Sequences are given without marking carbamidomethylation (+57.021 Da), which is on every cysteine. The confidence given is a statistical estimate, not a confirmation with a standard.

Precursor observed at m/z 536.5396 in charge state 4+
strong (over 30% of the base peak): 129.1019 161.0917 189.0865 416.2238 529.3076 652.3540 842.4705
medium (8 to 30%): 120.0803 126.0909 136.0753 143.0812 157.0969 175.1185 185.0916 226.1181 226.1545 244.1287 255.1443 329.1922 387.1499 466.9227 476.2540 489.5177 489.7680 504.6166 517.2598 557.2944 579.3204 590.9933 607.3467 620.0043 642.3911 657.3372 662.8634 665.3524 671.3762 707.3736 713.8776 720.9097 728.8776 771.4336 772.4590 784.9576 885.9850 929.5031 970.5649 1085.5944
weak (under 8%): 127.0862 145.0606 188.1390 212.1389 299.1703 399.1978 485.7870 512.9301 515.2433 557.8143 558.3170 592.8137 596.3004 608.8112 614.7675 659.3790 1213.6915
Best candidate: TSPSSDKVQKDKAELISGPR (prob. 0.99)
Modifications: none
Mass error: +0.6 ppm
Matched intensity: 66%
Backbone bonds with an ion: 16 of 19
Source protein: Vitamin K-dependent gamma-carboxylase (GGCX, P38435)
Residues: 10-29
Protein's organism: Homo sapiens
Order taken from the database: T1-S2, S5-D6, G18-P19
What each peak is: 175.1185 = y(1), 329.1922 = y(3), 416.2238 = y(4), 529.3076 = y(5), 642.3911 = y(6), 771.4336 = y(7), 842.4705 = y(8), 970.5649 = y(9), 485.7870 = y(9)++, 1085.5944 = y(10), 1213.6915 = y(11), 607.3467 = y(11)++, 671.3762 = y(12)++, 720.9097 = y(13)++, 784.9576 = y(14)++, 885.9850 = y(16)++, 590.9933 = y(16)+++, 929.5031 = y(17)++, 620.0043 = y(17)+++, 652.3540 = y(18)+++, 489.5177 = y(18)++++, 189.0865 = b(2), 255.1443 = y(2)-NH3, 399.1978 = y(4)-NH3, 662.8634 = y(12)-NH3++, 161.0917 = a(2), 145.0606 = internal SG, 157.0969 = internal SP-CO, 185.0916 = internal SP, 244.1287 = internal DK, 387.1499 = internal PSSD, 515.2433 = internal PSSDK, 489.7680 = y(18)++++ isotope

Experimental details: Sample source (organism): Homo sapiens. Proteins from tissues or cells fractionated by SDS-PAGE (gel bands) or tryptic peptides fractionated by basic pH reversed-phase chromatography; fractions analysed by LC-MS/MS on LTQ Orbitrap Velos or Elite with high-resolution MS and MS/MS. Sample details: clinical group: histologically normal; time: fetal; material: testis; extract: basic reversed-phase peptide fractionation; method: basic reversed-phase fractionation, LTQ Orbitrap Elite; fraction: 27. Proteins were proteolysed with trypsin. The experiment used HCD for fragmentation.